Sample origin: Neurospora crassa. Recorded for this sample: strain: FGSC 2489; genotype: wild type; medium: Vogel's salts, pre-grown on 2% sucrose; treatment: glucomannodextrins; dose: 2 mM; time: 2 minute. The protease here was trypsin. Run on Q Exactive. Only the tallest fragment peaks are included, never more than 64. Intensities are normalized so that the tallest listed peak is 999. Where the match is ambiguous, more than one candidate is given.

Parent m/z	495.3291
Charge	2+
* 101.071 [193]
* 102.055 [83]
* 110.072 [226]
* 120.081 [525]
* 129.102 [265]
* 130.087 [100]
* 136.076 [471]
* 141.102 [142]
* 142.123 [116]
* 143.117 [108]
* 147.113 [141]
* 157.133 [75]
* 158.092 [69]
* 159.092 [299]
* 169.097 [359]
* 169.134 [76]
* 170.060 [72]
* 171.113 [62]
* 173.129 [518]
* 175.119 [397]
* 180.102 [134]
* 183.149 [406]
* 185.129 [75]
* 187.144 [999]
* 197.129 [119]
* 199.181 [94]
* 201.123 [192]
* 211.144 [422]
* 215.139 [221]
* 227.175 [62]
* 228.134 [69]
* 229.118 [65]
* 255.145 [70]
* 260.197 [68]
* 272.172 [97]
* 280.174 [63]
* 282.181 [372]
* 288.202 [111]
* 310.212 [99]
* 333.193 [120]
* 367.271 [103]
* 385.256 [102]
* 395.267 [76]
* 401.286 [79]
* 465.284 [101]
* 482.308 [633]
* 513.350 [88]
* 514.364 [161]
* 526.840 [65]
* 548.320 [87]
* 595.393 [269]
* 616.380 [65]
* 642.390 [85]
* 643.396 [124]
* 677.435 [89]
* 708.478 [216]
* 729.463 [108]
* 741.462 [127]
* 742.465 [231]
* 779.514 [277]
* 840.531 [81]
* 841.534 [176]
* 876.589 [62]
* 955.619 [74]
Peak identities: 175.119: y1+ +R, 288.202: y2+ +L, 385.256: y3+ +P, 482.308: y4+ +P, 595.393: y5+ +L, 708.478: y6+ +I, 779.514: y7+ +A, 211.144: b2+ +LP, 282.181: b3+ +A, 395.267: b4+ +I, 158.092: y1-NH3+, 465.284: y4-NH3+, 183.149: a2+, 367.271: a4+
Candidate sequences:
- LPAILPPLR [99%]
Matched intensity: 31%
Species: Neurospora crassa
Observed mass: 988.644 Da
Residues whose order the peaks leave open: L1-P2